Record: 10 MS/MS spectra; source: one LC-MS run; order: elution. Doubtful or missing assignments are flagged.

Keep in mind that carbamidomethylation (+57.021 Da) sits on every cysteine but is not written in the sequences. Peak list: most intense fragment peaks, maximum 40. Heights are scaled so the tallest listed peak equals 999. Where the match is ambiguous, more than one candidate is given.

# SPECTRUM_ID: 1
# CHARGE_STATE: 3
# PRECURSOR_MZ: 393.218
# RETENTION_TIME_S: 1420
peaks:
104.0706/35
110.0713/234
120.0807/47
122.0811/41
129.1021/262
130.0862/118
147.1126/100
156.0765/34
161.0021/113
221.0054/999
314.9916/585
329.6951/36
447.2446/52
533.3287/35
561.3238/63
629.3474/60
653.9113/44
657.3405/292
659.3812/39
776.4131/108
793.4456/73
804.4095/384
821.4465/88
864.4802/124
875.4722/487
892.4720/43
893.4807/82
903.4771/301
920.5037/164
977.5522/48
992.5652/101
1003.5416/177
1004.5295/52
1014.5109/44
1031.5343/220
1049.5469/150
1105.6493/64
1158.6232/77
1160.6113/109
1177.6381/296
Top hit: RTRNEFVQK [90%]
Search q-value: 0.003; Residues whose order the peaks leave open: R1-E5
Identified fragments:
804.4095 b_6+
903.4771 b_7+
1177.6381 prec+
657.3405 b_5+
129.1021 y_1-H2O+
1031.5343 b_8+
1003.5416 a_8+
130.0862 y_1-NH3+
776.4131 a_6+
147.1126 y_1+
629.3474 a_5+
120.0807 imm F
1014.5109 b_8-NH3+

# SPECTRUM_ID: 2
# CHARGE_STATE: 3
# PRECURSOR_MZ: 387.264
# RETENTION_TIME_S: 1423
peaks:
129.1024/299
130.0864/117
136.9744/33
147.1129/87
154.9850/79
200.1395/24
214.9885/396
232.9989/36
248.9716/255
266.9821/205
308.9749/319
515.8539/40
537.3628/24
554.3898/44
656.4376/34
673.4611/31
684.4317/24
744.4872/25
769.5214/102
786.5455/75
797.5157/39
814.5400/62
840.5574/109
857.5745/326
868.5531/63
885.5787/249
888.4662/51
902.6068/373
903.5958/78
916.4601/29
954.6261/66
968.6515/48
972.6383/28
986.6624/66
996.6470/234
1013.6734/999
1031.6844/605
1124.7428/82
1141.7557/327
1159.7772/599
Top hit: RIKRFLAKK [95%]
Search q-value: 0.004; Residues whose order the peaks leave open: R1-R4, F5-L6
Identified fragments:
1013.6734 b_8+
1159.7772 prec+
129.1024 y_1-H2O+
885.5787 b_7+
996.6470 b_8-NH3+
130.0864 y_1-NH3+
147.1129 y_1+
786.5455 a_6+
868.5531 b_7-NH3+
814.5400 b_6+
554.3898 b_4+
797.5157 b_6-NH3+
537.3628 b_4-NH3+
684.4317 b_5-NH3+

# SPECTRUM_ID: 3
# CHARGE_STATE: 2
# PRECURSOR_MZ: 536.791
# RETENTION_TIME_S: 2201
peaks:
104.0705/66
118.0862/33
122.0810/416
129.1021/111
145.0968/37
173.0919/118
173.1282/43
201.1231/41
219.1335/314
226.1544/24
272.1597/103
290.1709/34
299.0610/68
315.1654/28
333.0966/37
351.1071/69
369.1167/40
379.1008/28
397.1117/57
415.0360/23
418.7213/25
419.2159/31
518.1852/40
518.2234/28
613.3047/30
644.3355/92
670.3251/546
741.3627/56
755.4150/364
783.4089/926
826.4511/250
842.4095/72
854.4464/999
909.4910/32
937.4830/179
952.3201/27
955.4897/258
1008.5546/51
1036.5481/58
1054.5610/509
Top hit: SPRSNAGIATV [95%]
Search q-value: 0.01; Residues whose order the peaks leave open: S1-A6
Identified fragments:
854.4464 b_9+
783.4089 b_8+
670.3251 b_7+
755.4150 a_8+
219.1335 y_2+
955.4897 b_10+
826.4511 a_9+
937.4830 b_10-H2O+
173.0919 int AT
272.1597 y_3-H2O+
201.1231 y_2-H2O+
145.0968 int AT-CO
290.1709 y_3+
118.0862 y_1+
419.2159 b_9-NH3++
613.3047 b_6+
418.7213 b_9-H2O++

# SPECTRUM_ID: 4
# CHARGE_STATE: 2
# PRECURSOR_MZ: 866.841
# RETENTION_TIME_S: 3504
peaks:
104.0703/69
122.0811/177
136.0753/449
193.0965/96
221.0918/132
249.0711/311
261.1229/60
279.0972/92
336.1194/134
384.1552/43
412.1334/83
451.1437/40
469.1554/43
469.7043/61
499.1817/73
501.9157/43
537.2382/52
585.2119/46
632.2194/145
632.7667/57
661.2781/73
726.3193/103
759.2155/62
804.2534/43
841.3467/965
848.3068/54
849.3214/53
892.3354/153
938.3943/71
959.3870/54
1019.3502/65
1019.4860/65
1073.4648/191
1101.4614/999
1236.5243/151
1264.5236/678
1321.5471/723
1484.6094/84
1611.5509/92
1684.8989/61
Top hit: YRGGYEDPYYGYDD [98%]
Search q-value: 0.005; Residues whose order the peaks leave open: Y1-E6
Identified fragments:
1101.4614 b_9+
841.3467 b_7+
1321.5471 b_11+
1264.5236 b_10+
136.0753 imm Y
249.0711 y_2+
1073.4648 a_9+
892.3354 y_7+
1236.5243 a_10+
632.2194 y_5+
336.1194 int GYD
221.0918 int GY
726.3193 b_6+
193.0965 int GY-CO
279.0972 int YD
1484.6094 b_12+
412.1334 y_3+
661.2781 b_11++
499.1817 int YGYD
938.3943 b_8+
469.7043 b_8++
261.1229 int PY
632.7667 b_10++
384.1552 int YYG
469.1554 y_4+
451.1437 y_4-H2O+

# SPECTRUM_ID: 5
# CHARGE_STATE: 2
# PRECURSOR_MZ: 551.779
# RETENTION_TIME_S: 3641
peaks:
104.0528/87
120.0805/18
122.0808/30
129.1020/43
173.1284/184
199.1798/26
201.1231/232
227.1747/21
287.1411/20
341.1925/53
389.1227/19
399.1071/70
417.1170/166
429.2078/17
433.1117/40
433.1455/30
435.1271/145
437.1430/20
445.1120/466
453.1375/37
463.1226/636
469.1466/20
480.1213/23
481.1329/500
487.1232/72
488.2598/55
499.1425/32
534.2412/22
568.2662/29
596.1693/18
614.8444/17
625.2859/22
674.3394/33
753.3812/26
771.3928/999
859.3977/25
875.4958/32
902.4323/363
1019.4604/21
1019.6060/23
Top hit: SLMPWFHGK [99%]
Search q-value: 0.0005; Residues whose order the peaks leave open: S1-L2, H7-K9
Identified fragments:
771.3928 y_6+
902.4323 y_7+
201.1231 b_2+
173.1284 a_2+
104.0528 imm M
488.2598 y_4+
341.1925 y_3+
129.1020 y_1-H2O+
674.3394 y_5+
568.2662 int PWFH
625.2859 int PWFHG
120.0805 imm F

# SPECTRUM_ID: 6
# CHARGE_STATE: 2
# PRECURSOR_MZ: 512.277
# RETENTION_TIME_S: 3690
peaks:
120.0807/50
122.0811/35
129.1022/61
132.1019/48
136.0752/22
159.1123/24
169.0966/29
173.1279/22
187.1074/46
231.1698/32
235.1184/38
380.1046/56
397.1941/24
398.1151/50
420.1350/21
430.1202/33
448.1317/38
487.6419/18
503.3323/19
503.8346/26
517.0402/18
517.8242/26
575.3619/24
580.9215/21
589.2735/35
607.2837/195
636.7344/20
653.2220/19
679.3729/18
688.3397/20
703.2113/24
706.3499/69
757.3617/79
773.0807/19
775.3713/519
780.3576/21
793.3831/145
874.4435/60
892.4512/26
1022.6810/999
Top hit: HPADSVVSVL [95%]
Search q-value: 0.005; Residues whose order the peaks leave open: H1-P2, A3-V6
Identified fragments:
775.3713 b_8-H2O+
607.2837 b_6+
793.3831 b_8+
706.3499 b_7+
874.4435 b_9-H2O+
132.1019 y_1+
235.1184 b_2+
589.2735 b_6-H2O+
231.1698 y_2+
892.4512 b_9+
397.1941 b_8++
688.3397 b_7-H2O+

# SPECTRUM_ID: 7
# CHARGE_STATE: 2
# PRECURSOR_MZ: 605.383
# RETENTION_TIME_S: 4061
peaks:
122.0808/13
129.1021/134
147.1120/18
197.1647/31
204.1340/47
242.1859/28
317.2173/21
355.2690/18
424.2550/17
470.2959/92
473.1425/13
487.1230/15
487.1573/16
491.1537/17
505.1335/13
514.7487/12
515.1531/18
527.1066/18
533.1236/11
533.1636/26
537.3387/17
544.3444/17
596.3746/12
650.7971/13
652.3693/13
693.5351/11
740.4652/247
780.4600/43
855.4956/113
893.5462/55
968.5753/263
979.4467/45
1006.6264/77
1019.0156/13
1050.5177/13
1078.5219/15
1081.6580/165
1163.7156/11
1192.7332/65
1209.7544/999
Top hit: KILDPVNLGKI [60%]; else KILPDVNLGKI [15%]; else something else [25%]
Identified fragments, assuming the first:
1209.7544 prec+
968.5753 y_9+
740.4652 y_7+
1081.6580 y_10+
855.4956 y_8+
470.2959 b_4+
893.5462 b_8+
780.4600 b_7+
242.1859 b_2+
317.2173 y_3+
355.2690 b_3+
424.2550 int PVNL
544.3444 y_5+
596.3746 prec-H2O++

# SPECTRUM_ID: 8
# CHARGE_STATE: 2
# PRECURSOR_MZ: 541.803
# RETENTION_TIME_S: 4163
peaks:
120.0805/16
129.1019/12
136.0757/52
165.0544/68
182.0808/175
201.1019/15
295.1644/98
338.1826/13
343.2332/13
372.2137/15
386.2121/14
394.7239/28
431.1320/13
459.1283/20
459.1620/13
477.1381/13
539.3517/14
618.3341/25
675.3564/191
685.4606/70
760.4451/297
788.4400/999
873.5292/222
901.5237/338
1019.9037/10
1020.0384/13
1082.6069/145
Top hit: FRNSLGLIY [90%]
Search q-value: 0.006; Residues whose order the peaks leave open: F1-L5
Identified fragments:
788.4400 b_7+
901.5237 b_8+
760.4451 a_7+
873.5292 a_8+
675.3564 b_6+
182.0808 y_1+
295.1644 y_2+
136.0757 imm Y
394.7239 b_7++
618.3341 b_5+
120.0805 imm F
386.2121 b_7-NH3++
338.1826 b_6++

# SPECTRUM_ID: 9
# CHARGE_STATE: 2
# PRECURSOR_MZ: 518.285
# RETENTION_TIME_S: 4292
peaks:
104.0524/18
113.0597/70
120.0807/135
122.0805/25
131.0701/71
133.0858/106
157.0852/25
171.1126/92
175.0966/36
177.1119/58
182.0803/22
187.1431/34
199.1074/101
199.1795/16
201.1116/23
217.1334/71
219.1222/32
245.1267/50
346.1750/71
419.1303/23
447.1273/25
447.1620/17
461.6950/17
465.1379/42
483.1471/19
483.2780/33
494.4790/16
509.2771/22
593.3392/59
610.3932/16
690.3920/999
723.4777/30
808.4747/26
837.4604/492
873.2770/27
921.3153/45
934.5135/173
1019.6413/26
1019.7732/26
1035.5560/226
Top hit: TPFPFRTGL [99%]
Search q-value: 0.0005; Residues whose order the peaks leave open: F5-L9
Identified fragments:
690.3920 y_6+
837.4604 y_7+
1035.5560 prec+
934.5135 y_8+
120.0807 imm F
199.1074 b_2+
171.1126 a_2+
217.1334 int PF-CO
346.1750 b_3+
593.3392 y_5+
245.1267 int PF
509.2771 prec-H2O++

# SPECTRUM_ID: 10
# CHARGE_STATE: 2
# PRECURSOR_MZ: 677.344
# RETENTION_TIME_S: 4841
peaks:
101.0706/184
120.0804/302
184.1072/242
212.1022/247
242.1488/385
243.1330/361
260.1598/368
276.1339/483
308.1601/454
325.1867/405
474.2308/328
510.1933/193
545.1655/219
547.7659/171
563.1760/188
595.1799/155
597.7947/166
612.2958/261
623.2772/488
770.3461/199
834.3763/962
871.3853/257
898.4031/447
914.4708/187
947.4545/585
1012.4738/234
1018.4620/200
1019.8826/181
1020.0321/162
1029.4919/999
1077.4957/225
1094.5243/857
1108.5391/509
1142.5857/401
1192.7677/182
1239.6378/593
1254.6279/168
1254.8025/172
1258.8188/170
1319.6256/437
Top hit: NPLDEQHIFQL [99%]
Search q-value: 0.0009; Residues whose order the peaks leave open: E5-H7, Q10-L11
Identified fragments:
1029.4919 y_8+
834.3763 b_7+
1094.5243 b_9+
1239.6378 y_10+
947.4545 b_8+
276.1339 int FQ
308.1601 b_3-NH3+
325.1867 b_3+
1142.5857 y_9+
242.1488 y_2-H2O+
260.1598 y_2+
243.1330 y_2-NH3+
474.2308 b_8++
120.0804 imm F
212.1022 b_2+
184.1072 a_2+
1012.4738 y_8-NH3+
1077.4957 b_9-NH3+
510.1933 int DEQH
914.4708 y_7+
101.0706 imm Q
547.7659 b_9++

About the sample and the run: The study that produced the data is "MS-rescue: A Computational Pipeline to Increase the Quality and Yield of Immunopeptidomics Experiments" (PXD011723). Organism of origin: Homo sapiens. Immunopeptidomics of the Jurkat T-cell leukemia line, in which HLA class I peptides were isolated after cell lysis with different detergents at concentrations above or below their critical micelle concentration. The data serve to test a computational pipeline that refines peptide-spectrum assignment using the HLA allele binding specificities of the cell line. Enzyme: none (no digestion step). The mass spectrometer used for acquisition was Orbitrap Fusion Lumos.